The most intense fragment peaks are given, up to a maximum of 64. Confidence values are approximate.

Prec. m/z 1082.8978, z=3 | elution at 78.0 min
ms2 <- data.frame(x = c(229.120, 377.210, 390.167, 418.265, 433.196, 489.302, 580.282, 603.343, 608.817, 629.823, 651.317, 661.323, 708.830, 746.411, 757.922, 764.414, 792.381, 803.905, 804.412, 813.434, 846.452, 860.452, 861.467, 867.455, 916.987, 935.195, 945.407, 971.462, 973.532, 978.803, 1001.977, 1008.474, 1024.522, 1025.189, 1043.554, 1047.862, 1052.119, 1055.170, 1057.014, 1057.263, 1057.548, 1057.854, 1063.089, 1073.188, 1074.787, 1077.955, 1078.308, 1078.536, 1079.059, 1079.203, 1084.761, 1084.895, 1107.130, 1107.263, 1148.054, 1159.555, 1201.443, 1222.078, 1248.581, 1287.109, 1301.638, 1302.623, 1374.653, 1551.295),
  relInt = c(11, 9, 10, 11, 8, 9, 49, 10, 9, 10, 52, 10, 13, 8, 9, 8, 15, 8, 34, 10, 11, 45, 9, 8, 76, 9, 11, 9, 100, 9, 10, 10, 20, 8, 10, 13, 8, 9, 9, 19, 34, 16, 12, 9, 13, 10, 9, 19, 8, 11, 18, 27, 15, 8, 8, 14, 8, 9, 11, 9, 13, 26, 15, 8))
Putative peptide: VLELPYEGKDLSM(+31.99)VILLPDDIQDEATGLK
How sure: 30%
Runners-up: none
Neutral mass: 3245.672 Da
Peak annotations: 418.265 y4 | 489.302 y5 | 1301.638 y12 | 651.317 y12^2 | 803.905 b14^2 | 860.452 b15^2 | 916.987 b16^2 | 973.532 b17^2 | 861.467 y16-18^2 | 1043.554 y19-17^2 | 390.167 internal PYE

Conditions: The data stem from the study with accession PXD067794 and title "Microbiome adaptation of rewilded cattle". Origin (species): Bos taurus. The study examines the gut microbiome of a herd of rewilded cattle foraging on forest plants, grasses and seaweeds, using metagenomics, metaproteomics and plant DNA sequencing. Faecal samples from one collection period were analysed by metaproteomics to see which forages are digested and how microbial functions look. Conditions of this sample: material: feces; setting: rewilded free-ranging herd, forest and coastal foraging; extract: microbial cell protein, in-gel tryptic digest. Cleaved with trypsin. Measured on timsTOF Pro.